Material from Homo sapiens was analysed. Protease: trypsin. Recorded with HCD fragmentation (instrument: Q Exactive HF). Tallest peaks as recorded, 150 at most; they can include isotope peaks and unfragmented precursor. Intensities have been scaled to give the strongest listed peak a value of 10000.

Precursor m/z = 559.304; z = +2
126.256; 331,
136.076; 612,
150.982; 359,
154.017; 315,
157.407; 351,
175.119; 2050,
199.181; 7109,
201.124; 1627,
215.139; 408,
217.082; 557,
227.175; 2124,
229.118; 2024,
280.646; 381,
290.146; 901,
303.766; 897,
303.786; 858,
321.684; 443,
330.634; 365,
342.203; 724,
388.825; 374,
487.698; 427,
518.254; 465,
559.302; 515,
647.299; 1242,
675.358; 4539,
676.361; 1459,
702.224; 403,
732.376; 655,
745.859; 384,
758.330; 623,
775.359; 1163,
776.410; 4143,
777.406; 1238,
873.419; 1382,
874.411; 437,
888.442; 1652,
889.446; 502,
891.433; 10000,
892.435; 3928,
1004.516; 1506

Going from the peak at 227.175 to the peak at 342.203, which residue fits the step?
Delta = 115.028; match: aspartate (D) (residue mass 115.027).

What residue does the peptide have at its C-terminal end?
Residue: arginine (R).

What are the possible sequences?
IIDTPQFQR
Reliability: 99%
Lower-ranked matches: none in contention

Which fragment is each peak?
175.119 → y1 +R
675.358 → y5
776.410 → y6 +T
891.433 → y7 +D
1004.516 → y8 +I
227.175 → b2 +II
342.203 → b3 +D
873.419 → y7-H2O
874.411 → y7-NH3
199.181 → a2
559.302 → prec²⁺
201.124 → ID-CO internal
217.082 → DT internal
229.118 → ID internal
676.361 → y5 13C
777.406 → y6 13C
892.435 → y7 13C